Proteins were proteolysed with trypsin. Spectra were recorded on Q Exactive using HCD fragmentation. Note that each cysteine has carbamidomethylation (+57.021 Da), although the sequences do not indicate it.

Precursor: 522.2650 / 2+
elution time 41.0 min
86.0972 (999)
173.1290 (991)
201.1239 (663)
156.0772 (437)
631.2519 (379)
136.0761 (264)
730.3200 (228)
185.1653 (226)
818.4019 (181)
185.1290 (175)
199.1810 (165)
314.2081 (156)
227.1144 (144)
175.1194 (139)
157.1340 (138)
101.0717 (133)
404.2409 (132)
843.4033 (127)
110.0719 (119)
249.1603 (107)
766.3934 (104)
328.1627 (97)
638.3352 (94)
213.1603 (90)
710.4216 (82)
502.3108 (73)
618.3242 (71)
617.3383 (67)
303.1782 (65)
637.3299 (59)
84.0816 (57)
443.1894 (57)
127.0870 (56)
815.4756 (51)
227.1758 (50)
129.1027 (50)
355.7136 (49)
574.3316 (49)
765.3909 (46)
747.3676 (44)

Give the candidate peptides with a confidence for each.
TVIVGMDTAH
Chance of being right: 99%
Also possible: none

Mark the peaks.
imm. L/I at 86.0972; a2 at 173.1290; b2 at 201.1239; y1 at 156.0772; y6 at 631.2519; y7 at 730.3200; VI-CO internal at 185.1653; b3 at 314.2081; y2 at 227.1144; y8 at 843.4033; imm. H at 110.0719; y3 at 328.1627; VI internal at 213.1603; y4 at 443.1894

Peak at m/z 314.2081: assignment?
What appears at m/z 314.2081 is b3, namely the first 3 residues (TVI), charge 1+.

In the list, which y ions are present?
y1, y2, y3, y4, y6, y7 and y8.

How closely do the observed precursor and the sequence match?
m/z (calc) = 522.2631; error = +3.6 ppm.